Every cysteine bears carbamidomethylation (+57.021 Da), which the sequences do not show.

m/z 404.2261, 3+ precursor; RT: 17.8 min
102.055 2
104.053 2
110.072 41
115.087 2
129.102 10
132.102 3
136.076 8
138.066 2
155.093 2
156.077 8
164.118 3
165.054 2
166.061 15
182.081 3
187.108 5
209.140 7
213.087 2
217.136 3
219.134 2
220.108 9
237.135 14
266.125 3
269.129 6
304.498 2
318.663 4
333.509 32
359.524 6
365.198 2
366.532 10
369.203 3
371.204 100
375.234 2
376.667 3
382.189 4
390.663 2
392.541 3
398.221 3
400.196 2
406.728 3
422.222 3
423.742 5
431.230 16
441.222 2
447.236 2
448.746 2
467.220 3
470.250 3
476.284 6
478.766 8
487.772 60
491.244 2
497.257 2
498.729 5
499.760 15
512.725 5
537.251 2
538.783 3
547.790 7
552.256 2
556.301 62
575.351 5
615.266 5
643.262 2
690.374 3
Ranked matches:
  VHQRDVTRSL	0.99
Modified residues: none
Error: -1.1 ppm
Share of listed intensity explained: 60%
Bonds covered: 9 of 9
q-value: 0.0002
Protein's organism: Homo sapiens
Peak identities: 371.204 (y9(3+)); 556.301 (y9(2+)); 487.772 (y8(2+)); 110.072 (imm. H); 237.135 (b2); 478.766 (y8-H2O(2+)); 209.140 (a2); 547.790 (y9-NH3(2+)); 476.284 (y4); 575.351 (y5); 423.742 (y7(2+)); 318.663 (b5(2+)); 132.102 (y1); 266.125 (int. HQ); 422.222 (int. HQR); 690.374 (y6); 398.221 (precursor-H2O(3+)); 219.134 (y2); 537.251 (int. HQRD); 400.196 (int. QRD); 375.234 (y3)

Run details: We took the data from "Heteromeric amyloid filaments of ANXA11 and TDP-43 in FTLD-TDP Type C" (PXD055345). Organism of origin: Homo sapiens. Sample conditions: material: prefrontal cortex, sarkosyl-insoluble filament extract; clinical group: FTLD-TDP type C; extract: sarkosyl-insoluble, chymotrypsin digest; fraction: 2. Proteins were subjected to digestion with chymotrypsin. The measurements used Q Exactive Plus as the mass spectrometer and HCD for fragmentation.